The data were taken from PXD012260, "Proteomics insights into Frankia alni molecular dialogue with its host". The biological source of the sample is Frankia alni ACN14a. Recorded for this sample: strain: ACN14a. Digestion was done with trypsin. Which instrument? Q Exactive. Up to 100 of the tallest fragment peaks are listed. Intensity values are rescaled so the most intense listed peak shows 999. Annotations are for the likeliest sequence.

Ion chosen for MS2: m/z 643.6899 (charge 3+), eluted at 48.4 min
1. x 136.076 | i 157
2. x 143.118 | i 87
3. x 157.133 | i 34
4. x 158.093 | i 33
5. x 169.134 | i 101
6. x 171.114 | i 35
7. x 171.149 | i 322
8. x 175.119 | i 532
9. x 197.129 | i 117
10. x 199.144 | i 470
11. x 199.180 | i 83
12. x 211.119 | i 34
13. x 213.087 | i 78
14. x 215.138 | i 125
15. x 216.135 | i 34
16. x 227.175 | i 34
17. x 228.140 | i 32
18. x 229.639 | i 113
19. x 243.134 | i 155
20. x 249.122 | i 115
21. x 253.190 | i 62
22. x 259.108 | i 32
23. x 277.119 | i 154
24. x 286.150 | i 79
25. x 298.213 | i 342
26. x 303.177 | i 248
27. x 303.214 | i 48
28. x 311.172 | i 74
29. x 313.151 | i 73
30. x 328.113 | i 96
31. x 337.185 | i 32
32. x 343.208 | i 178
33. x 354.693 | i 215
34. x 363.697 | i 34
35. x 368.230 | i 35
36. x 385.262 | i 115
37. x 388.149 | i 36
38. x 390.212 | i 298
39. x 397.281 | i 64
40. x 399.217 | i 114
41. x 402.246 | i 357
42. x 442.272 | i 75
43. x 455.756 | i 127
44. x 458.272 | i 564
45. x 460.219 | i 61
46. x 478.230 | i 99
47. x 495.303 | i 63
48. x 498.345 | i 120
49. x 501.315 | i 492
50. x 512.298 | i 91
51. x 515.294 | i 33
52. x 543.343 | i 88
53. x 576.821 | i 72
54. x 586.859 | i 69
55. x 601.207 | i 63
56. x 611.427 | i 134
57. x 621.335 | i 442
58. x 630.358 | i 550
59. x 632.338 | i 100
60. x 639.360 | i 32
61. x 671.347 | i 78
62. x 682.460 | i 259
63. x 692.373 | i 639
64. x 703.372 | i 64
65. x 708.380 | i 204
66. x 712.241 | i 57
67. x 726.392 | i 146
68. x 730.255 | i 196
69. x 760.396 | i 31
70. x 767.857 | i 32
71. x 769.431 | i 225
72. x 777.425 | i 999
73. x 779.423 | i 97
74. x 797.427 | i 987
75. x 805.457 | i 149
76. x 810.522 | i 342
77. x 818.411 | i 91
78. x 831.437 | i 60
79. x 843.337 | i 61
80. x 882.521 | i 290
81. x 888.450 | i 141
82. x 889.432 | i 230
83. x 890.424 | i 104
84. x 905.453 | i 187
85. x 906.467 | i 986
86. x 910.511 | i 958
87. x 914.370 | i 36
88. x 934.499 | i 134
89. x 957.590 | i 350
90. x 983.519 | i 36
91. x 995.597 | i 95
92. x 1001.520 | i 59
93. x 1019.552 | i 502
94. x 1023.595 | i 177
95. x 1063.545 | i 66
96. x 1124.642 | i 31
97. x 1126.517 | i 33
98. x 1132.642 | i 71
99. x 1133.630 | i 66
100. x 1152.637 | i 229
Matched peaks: 143.118 = int VA-CO; 158.093 = y1-NH3; 169.134 = int PV-CO; 171.114 = int VA; 171.149 = int VV-CO; 175.119 = y1; 197.129 = int PV; 199.144 = int VV; 199.180 = int LL-CO; 211.119 = b2-NH3; 215.138 = int LE-CO; 227.175 = int LL; 243.134 = int LE; 249.122 = int EF-CO; 259.108 = int EF-H2O; 277.119 = int EF; 286.150 = y2-NH3; 298.213 = int ALL; 303.177 = y2; 354.693 = b8-H2O²⁺; 363.697 = b8²⁺; 390.212 = b9-H2O²⁺; 399.217 = b9²⁺; 402.246 = y3; 455.756 = b10²⁺; 495.303 = b5; 501.315 = y4; 512.298 = b11²⁺; 576.821 = b12²⁺; 630.358 = y5; 639.360 = b7; 708.380 = b8-H2O; 726.392 = b8; 760.396 = y6-NH3; 769.431 = a9; 777.425 = y6; 779.423 = b9-H2O; 797.427 = b9; 882.521 = a10; 888.450 = y7-H2O; 906.467 = y7; 910.511 = b10; 995.597 = a11; 1019.552 = y8; 1023.595 = b11; 1124.642 = a12; 1132.642 = y9; 1152.637 = b12
Potential peptides: {"ARPVASGSALLEFEVVQR": "99%"}
Modified residues: none; Chemical formula: C85H141N25O26; Monoisotopic mass: 1928.0480 Da; Mass error: -0.0 ppm; Backbone bonds with an ion: 12 of 17; Protein match: ABM domain-containing protein (FRAAL1712, Q0RQ12); Protein positions: 80-97; Species: Frankia alni; Neutral mass: 1928.048 Da; Order not shown by the fragments: A1-A5, S6-G7